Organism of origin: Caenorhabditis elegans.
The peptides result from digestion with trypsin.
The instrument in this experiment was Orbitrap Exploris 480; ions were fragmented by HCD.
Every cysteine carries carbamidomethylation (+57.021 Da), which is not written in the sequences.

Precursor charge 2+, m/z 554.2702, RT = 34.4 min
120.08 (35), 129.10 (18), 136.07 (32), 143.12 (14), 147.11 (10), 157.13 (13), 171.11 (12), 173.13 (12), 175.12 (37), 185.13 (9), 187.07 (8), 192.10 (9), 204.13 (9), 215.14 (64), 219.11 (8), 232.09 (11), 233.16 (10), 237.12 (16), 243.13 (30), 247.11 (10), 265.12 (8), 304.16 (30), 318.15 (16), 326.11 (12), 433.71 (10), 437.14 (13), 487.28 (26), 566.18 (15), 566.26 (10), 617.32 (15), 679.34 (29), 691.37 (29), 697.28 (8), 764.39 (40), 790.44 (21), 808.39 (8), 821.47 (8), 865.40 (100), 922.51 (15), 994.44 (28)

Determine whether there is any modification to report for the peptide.
No reportable modification.

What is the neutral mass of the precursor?
By the relation M = (m/z − 1.00728) × 2, M is 1106.526 Da.

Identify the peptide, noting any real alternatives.
1. LEGELFDER (0.99)

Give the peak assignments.
120.08,imm(F)
175.12,y1
187.07,EG internal
215.14,a2
243.13,b2
304.16,y2
679.34,y5
808.39,y6
865.40,y7
994.44,y8